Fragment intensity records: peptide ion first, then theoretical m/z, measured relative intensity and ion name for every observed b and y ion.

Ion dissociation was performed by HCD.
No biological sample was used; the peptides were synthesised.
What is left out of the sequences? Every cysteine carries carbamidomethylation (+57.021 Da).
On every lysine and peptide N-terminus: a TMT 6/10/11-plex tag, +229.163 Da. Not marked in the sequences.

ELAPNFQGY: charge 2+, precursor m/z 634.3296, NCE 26
182.081;70 <y1> | 239.103;70 <y2> | 359.213;20 <b1>
367.161;70 <y3> | 472.297;70 <b2> | 514.230;20 <y4>
543.334;839 <b3> | 640.387;10 <b4> | 725.325;70 <y6>
754.430;999 <b5> | 901.498;410 <b6> | 1029.557;120 <b7>
1086.578;50 <b8>

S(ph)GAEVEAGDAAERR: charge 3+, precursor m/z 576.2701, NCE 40
166.114;529 <y2(2+)> | 175.119;370 <y1> | 230.635;10 <y3(2+)>
266.154;40 <y4(2+)> | 301.672;999 <y5(2+)> | 331.220;90 <y2>
359.186;50 <y6(2+)> | 387.696;60 <y7(2+)> | 397.169;70 <b1>
423.215;410 <y8(2+)> | 454.190;30 <b2> | 460.263;30 <y3>
487.736;60 <y9(2+)> | 525.227;130 <b3> | 531.300;40 <y4>
537.270;150 <y10(2+)> | 601.792;20 <y11(2+)> | 602.337;110 <y5>
637.310;20 <y12(2+)> | 654.270;330 <b4> | 665.821;70 <y13(2+)>
717.364;10 <y6> | 753.338;130 <b5> | 774.385;50 <y7>
776.846;10 <b13(2+)> | 845.422;40 <y8> | 882.381;60 <b6>
974.465;20 <y9> | 1125.466;10 <b9>

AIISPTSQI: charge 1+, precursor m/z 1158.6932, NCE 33
260.160;20 <y2> | 301.207;490 <b1> | 347.193;40 <y3>
414.291;979 <b2> | 527.375;959 <b3> | 545.293;230 <y5>
614.407;999 <b4> | 632.325;90 <y6> | 812.508;130 <b6>
899.540;150 <b7> | 1027.599;120 <b8>

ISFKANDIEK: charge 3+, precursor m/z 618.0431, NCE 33
343.254;120 <b1> | 376.276;110 <y1> | 430.286;30 <b2>
467.810;60 <b4(2+)> | 503.328;60 <b5(2+)> | 505.318;90 <y2>
560.350;60 <b6(2+)> | 617.863;999 <b7(2+)> | 638.387;30 <y7(2+)>
674.405;80 <b8(2+)> | 711.922;50 <y8(2+)> | 733.429;50 <y4>
738.927;100 <b9(2+)> | 755.438;300 <y9(2+)> | 918.509;40 <y6>

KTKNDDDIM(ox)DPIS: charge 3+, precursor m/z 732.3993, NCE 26
219.134;34 <y2> | 316.187;448 <y3> | 431.214;103 <y4>
637.905;207 <b5(2+)> | 695.419;207 <b6(2+)> | 752.932;448 <b7(2+)>
809.474;241 <b8(2+)> | 882.992;344 <b9(2+)> | 940.506;999 <b10(2+)>
989.032;34 <b11(2+)>

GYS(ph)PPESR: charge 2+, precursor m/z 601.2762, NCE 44
175.119;659 <y1> | 262.151;999 <y2> | 287.192;380 <b1>
450.255;320 <b2> | 488.246;120 <y4> | 585.299;899 <y5>

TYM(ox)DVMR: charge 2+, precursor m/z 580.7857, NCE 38
175.119;828 <y1> | 306.159;86 <y2> | 331.218;228 <b1>
405.228;999 <y3> | 494.281;143 <b2> | 520.255;86 <y4>
641.317;57 <b3> | 756.344;228 <b4> | 855.412;86 <b5>

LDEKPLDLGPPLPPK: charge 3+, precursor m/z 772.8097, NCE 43
237.168;40 <y2(2+)> | 285.694;140 <y3(2+)> | 343.254;90 <b1>
376.276;849 <y1> | 439.289;50 <y6(2+)> | 458.281;290 <b2>
472.794;160 <b4(2+)> | 473.328;579 <y2> | 521.321;30 <b5(2+)>
570.381;999 <y3> | 577.863;70 <b6(2+)> | 587.324;140 <b3>
635.376;869 <b7(2+)> | 683.465;70 <y4> | 691.918;80 <b8(2+)>
720.429;280 <b9(2+)> | 768.956;80 <b10(2+)> | 780.518;40 <y5>
877.571;50 <y6> | 934.592;20 <y7> | 944.582;80 <b4>
1269.745;80 <b7> | 1382.830;10 <b8> | 1439.851;20 <b9>

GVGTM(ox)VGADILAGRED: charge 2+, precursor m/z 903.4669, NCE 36
263.087;30 <y2> | 287.192;270 <b1> | 386.260;330 <b2>
419.188;30 <y3> | 443.282;130 <b3> | 476.210;110 <y4>
544.329;210 <b4> | 547.247;120 <y5> | 660.331;110 <y6>
691.365;110 <b5> | 772.427;80 <b14(2+)> | 773.415;999 <y7>
790.433;80 <b6> | 836.948;100 <b15(2+)> | 847.455;50 <b7>
888.442;60 <y8> | 918.492;20 <b8> | 959.479;40 <y9>
1016.501;190 <y10> | 1033.519;210 <b9> | 1115.569;120 <y11>
1146.603;60 <b10> | 1420.674;40 <y14>

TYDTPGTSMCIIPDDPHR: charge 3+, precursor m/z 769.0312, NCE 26
175.119;30 <y1> | 368.672;210 <y6(2+)> | 409.231;220 <y3>
425.214;50 <y7(2+)> | 524.258;80 <y4> | 561.772;40 <y9(2+)>
609.308;60 <b3> | 627.292;110 <y10(2+)> | 710.356;280 <b4>
736.337;999 <y6> | 849.421;310 <y7> | 864.430;30 <b6>
962.505;120 <y8> | 965.478;100 <b7> | 1052.510;130 <b8>
1122.536;110 <y9> | 1183.550;80 <b9> | 1253.577;50 <y10>
1343.581;30 <b10> | 1456.665;40 <b11>

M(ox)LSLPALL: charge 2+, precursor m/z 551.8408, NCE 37
132.102;80 <y1> | 245.186;210 <y2> | 377.206;80 <b1>
413.276;50 <y4> | 490.290;70 <b2> | 577.322;300 <b3>
690.406;999 <b4> | 787.459;60 <b5> | 858.496;619 <b6>

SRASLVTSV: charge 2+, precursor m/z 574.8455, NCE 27
118.086;40 <y1> | 205.118;480 <y2> | 306.166;260 <y3>
316.190;20 <b4(2+)> | 372.732;80 <b5(2+)> | 405.234;20 <y4>
422.266;320 <b6(2+)> | 472.790;709 <b7(2+)> | 473.303;290 <b2>
516.306;999 <b8(2+)> | 544.340;20 <b3> | 744.457;50 <b5>
843.525;220 <b6> | 944.573;150 <b7> | 1031.605;20 <b8>